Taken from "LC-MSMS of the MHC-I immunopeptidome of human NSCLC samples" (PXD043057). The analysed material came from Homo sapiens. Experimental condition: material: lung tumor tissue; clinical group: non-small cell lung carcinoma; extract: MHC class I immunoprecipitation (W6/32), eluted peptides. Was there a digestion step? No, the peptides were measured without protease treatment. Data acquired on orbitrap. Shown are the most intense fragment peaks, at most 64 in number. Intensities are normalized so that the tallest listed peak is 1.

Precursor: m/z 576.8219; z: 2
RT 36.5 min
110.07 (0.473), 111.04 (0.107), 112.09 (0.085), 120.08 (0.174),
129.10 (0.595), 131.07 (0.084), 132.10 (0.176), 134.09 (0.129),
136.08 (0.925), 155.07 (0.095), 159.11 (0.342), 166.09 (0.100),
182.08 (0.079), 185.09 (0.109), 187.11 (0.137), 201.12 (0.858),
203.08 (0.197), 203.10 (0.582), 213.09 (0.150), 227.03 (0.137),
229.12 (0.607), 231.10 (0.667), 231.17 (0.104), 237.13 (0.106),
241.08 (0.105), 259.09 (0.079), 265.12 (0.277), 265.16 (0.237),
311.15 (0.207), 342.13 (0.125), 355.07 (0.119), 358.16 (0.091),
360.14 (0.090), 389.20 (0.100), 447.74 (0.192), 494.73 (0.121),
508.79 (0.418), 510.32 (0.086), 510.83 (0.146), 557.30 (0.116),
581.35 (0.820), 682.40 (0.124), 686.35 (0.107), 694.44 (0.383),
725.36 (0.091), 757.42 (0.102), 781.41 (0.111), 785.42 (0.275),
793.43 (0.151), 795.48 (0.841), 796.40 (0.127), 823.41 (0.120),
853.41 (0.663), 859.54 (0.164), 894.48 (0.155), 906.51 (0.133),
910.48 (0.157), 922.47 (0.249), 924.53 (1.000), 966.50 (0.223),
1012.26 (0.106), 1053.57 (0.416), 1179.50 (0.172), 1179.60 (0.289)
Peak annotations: [(110.07, "imm H"), (112.09, "imm R-NH3"), (132.10, "y1"), (201.12, "a2"), (229.12, "b2"), (231.17, "y2"), (342.13, "int EET-H2O"), (358.16, "b3"), (360.14, "int EET"), (581.35, "y5"), (694.44, "y6"), (757.42, "a7"), (785.42, "b7"), (795.48, "y7"), (894.48, "a8"), (906.51, "y8-H2O"), (922.47, "b8"), (924.53, "y8"), (1053.57, "y9")]
Possible identities:
1) VEETIGRHVL - 99%
Mods: none
Elemental formula: C50H85N15O16
Calculated monoisotopic mass: 1151.6299 Da
Backbone bonds with an ion: 8 of 9
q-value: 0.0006
Source protein: A-kinase anchor protein 9 (AKAP9, Q99996)
Location: 1745-1754
Protein's organism: Homo sapiens
Stretches of unproven order: G6-R7